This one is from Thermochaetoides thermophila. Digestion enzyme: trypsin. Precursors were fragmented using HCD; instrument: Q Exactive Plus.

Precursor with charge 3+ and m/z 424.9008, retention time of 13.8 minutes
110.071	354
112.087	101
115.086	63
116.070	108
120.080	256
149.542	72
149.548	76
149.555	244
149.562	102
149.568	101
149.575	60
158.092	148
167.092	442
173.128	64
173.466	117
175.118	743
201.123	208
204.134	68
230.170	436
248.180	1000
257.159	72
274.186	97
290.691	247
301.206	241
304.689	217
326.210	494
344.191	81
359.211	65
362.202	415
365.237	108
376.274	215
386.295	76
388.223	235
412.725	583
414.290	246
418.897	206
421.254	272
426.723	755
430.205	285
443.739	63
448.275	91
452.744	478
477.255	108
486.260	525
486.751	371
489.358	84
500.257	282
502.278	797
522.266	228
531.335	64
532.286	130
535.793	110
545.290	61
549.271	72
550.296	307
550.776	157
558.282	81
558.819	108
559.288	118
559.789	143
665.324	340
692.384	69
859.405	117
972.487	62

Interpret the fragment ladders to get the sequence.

Given a precursor m/z of 424.9008 and a charge of 3+, the neutral mass equals 1271.681 Da.

y series (read from the C-terminus; start 19.018, water plus a proton):
y1 175.118: +156.100 = R
y2 274.186: +99.068 = V
y3 421.254: +147.068 = F
y4 550.296: +129.042 = E
y5 665.324: +115.028 = D
y6 859.405: +194.081 = H(+57.02)
y7 972.487: +113.082 = L/I
MH+ - last y ion: 300.20 = A with the terminal +229.16

b series, read from the N-terminus, beginning at a proton (1.007):
b1 301.206: +300.199 = A with the terminal +229.16
b2 414.290: +113.084 = L/I

The matching sequence is [TMT6plex]-ALH[Carbamidomethyl]DEFVR, which has a calculated mass of 1271.683 Da. Note that the steps do not separate L from I.

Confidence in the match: probable
Annotated peaks: y1 at 175.118 | y2 at 274.186 | y3 at 421.254 | y4 at 550.296 | y5 at 665.324 | y6 at 859.405 | y6^2+ at 430.205 | y7 at 972.487 | y7^2+ at 486.751 | b1 at 301.206 | b2 at 414.290 | b3^2+ at 304.689 | b4^2+ at 362.202 | b5^2+ at 426.723 | b6^2+ at 500.257 | y1-NH3 at 158.092 | y2-NH3 at 257.159 | y4-H2O at 532.286 | a2 at 386.295 | prec-H2O^3+ at 418.897 | immonium H at 110.071 | immonium R-NH3 at 112.087 | immonium F at 120.080 | cleaved tag at 230.170